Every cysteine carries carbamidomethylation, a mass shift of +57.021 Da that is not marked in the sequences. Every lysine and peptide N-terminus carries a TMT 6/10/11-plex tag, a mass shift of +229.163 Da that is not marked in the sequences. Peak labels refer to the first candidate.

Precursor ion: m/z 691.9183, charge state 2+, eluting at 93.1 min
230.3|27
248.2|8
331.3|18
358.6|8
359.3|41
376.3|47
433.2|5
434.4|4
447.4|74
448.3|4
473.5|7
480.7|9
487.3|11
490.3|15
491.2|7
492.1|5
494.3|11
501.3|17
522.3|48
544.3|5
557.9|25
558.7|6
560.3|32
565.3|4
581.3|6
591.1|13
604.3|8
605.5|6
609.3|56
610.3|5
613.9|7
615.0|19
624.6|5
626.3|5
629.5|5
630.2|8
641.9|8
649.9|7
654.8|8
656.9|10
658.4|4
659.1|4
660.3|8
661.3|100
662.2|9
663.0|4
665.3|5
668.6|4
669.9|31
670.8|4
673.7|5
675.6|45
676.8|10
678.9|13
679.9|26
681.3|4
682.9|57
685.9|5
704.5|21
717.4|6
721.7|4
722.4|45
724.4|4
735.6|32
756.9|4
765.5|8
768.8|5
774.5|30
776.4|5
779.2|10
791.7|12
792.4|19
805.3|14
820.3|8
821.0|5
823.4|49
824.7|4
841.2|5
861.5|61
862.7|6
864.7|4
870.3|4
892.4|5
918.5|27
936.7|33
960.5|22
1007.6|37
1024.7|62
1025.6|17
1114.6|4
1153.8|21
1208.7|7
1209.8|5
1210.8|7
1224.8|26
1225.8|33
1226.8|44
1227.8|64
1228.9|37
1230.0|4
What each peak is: 376.3: y1, 447.4: y2, 560.3: y3, 661.3: y4, 774.5: y5, 861.5: y6, 1024.7: y7, 359.3: b1, 522.3: b2, 609.3: b3, 722.4: b4, 823.4: b5, 936.7: b6, 1007.6: b7, 591.1: b3-H2O, 704.5: b4-H2O, 805.3: b5-H2O, 918.5: b6-H2O, 494.3: a2, 581.3: a3, 331.3: a1 or y4++, 682.9: precursor-H2O++, 448.3: y2 isotope, 610.3: b3 isotope, 662.2: y4 isotope, 862.7: y6 isotope, 1025.6: y7 isotope
Best candidate: EYSITIAK
Estimated probability: 99%
Alternative assignments: -
PTMs: only the fixed ones; Formula: C58[13C]8H109N11[15N]2O18; Theoretical neutral mass: 1381.8223 Da; Error: -0.2 ppm; Intensity explained: 52%; Protein: Importin subunit beta-2 (PAPYR_4614, A0ABQ8UJC2); Location: 190-197; Order taken from the database: none

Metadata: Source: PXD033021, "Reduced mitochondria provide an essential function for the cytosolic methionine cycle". The material is from Paratrimastix pyriformis. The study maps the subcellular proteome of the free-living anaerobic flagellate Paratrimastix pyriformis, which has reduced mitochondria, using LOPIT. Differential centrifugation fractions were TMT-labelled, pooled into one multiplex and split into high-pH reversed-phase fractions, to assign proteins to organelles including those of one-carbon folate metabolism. Conditions of this sample: material: cells; tmt channels: differential centrifugation subcellular fractions (LOPIT). The proteins were cleaved with trypsin. How were the spectra acquired? On Orbitrap Fusion, using CID. Fragment m/z values are accurate only to about 0.5.